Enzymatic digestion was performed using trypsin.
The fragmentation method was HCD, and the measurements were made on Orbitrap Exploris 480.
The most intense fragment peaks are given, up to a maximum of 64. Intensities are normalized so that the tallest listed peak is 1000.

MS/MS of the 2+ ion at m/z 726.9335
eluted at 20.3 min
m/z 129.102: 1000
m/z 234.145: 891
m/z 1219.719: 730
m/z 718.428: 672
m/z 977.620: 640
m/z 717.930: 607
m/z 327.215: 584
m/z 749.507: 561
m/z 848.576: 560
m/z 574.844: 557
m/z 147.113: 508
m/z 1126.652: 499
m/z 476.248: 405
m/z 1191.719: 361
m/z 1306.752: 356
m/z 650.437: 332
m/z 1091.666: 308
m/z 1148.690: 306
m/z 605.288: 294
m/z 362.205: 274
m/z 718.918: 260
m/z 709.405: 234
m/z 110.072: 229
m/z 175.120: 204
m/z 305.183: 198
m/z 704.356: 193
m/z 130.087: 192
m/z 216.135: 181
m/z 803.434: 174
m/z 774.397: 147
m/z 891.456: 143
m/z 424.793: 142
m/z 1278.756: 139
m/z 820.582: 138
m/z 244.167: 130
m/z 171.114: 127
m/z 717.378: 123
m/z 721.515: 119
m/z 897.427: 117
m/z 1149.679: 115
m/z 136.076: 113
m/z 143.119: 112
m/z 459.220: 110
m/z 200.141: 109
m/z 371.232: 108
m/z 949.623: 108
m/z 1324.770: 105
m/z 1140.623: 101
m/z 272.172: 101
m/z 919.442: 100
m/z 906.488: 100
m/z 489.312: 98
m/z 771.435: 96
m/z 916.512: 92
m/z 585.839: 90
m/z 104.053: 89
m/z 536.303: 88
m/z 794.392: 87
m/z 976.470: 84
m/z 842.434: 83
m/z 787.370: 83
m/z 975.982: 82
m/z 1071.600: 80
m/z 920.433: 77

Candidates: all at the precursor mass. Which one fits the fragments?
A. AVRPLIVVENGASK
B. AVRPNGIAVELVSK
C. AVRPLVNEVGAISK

Answer: A
b and y ions that find a matching peak: 23 for A, 7 for B and 8 for C.

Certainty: 0.99
Matched peaks: 129.102 is y1-H2O+; 130.087 is y1-NH3+; 143.119 is a2+; 147.113 is y1+; 171.114 is b2+; 216.135 is y2-H2O+; 234.145 is y2+; 305.183 is y3+; 327.215 is b3+; 362.205 is y4+; 424.793 is b8++; 459.220 is y5-NH3+; 476.248 is y5+; 489.312 is b9++; 574.844 is b11++; 605.288 is y6+; 650.437 is b6+; 704.356 is y7+; 717.930 is parent-H2O++; 718.428 is parent-NH3++; 721.515 is a7+; 749.507 is b7+; 803.434 is y8+; 820.582 is a8+; 848.576 is b8+; 916.512 is y9+; 949.623 is a9+; 977.620 is b9+; 1091.666 is b10+; 1126.652 is y11+; 1148.690 is b11+; 1191.719 is a12+; 1219.719 is b12+; 1278.756 is a13+; 1306.752 is b13+